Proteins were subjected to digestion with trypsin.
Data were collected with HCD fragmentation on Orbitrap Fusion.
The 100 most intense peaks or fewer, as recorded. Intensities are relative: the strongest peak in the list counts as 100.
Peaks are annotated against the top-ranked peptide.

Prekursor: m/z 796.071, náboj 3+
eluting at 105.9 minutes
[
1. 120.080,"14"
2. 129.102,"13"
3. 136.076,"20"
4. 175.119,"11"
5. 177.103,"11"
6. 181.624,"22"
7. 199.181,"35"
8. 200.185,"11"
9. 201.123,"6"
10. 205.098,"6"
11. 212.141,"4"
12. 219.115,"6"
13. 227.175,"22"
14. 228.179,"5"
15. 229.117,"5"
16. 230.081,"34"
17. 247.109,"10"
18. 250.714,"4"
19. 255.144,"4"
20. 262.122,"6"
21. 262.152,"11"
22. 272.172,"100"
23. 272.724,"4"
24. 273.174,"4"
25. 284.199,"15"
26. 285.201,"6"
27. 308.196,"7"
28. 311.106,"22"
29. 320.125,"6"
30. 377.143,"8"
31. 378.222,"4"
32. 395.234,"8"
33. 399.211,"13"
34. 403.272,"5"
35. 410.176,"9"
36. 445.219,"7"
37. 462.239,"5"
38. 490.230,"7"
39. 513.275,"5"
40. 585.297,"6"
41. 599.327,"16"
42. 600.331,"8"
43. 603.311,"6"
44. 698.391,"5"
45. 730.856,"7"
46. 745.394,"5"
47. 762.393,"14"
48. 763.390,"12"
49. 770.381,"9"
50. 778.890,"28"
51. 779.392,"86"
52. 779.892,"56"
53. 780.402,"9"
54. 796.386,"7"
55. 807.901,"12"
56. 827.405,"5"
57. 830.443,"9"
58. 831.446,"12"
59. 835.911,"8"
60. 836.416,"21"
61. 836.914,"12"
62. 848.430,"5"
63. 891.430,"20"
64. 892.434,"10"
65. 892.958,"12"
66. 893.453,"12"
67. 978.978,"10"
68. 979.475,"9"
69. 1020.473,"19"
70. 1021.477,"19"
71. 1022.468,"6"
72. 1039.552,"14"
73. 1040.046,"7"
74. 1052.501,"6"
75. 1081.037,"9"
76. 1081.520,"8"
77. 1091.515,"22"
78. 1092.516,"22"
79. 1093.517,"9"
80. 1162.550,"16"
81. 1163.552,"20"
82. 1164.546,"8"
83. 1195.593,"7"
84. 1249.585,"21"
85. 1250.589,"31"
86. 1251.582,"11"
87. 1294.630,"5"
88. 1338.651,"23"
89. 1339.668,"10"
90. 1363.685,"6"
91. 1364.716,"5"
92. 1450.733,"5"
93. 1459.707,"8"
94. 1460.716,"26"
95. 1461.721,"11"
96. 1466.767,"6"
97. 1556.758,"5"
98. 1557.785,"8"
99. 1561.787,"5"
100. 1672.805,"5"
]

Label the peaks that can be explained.
120.080,F immonium
136.076,Y immonium
175.119,y1
199.181,a2
200.185,a2 13C
227.175,b2
228.179,b2 13C
262.152,y2
284.199,b3
285.201,b3 13C
308.196,internal PPL
320.125,internal FGD
377.143,internal GFGD
399.211,y3
585.297,b6-H2O
599.327,y5
600.331,y5 13C
603.311,b6
698.391,b7-H2O
762.393,y6
763.390,y6 13C
770.381,y14-NH3 2+
778.890,y14 2+
827.405,y16-NH3 2+
830.443,b9
835.911,y16 2+
891.430,y7
892.434,y7 13C
1020.473,y8
1021.477,y8 13C
1091.515,y9
1092.516,y9 13C
1093.517,y9 13C2
1162.550,y10
1163.552,y10 13C
1164.546,y10 13C2
1249.585,y11
1250.589,y11 13C
1251.582,y11 13C2
1459.707,y13
1556.758,y14

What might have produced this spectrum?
{"LLGFGDLGGPPLSAAEEYSLHSR": "99%"}

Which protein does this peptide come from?
Appr-1-p processing enzyme family protein (At1g69340, Q94JV1), residues 359 to 381 (other genes whose proteins hold it: 2).

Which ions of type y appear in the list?
y1, y2, y3, y5, y6, y7, y8, y9, y10, y11, y13, y14 and y16.

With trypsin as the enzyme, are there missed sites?
There are none.